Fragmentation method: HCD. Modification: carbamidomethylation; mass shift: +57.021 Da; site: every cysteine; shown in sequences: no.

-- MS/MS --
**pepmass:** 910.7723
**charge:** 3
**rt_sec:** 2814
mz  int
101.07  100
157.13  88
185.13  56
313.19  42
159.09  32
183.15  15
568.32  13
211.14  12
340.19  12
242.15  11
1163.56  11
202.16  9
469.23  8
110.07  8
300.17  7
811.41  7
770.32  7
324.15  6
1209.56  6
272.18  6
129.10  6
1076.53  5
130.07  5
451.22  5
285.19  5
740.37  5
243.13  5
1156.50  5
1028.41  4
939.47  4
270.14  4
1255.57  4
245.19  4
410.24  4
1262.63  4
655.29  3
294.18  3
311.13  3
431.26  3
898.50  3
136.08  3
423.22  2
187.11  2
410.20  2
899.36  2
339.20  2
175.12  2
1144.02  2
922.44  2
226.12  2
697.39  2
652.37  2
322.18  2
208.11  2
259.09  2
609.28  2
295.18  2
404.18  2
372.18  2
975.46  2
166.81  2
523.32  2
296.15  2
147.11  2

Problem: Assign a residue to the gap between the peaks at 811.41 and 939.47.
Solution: The step is 128.06; glutamine (Q) has residue mass 128.06 and matches it.

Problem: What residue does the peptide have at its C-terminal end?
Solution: Leucine or isoleucine, L/I.

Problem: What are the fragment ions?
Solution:
245.19 → y2 +LI
431.26 → y3 +W
568.32 → y4 +H
740.37 → y6 +GD
811.41 → y7 +A
939.47 → y8 +Q
1076.53 → y9 +H
1163.56 → y10 +S
1262.63 → y11 +V
975.46 → y17++
1209.56 → y21++
185.13 → b2 +AL
313.19 → b3 +Q
410.24 → b4 +P
523.32 → b5 +L
652.37 → b6 +E
922.44 → y8-NH3
295.18 → b3-H2O
157.13 → a2
285.19 → a3
183.15 → int PL-CO
187.11 → int VS
211.14 → int PL
226.12 → int QP
242.15 → int LQ
243.13 → int LE
259.09 → int EE
272.18 → int WL-CO
296.15 → int HW-CO
300.17 → int WL
322.18 → int PLE-H2O
324.15 → int HW
339.20 → int LQP
340.19 → int PLE
372.18 → int LEE
469.23 → int PLEE
655.29 → int PLEEGE
101.07 → imm(Q)
110.07 → imm(H)
159.09 → imm(W)

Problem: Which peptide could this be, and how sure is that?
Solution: ALQPLEEGEDEEKVSHQAGDHWLI
Posterior probability: 99%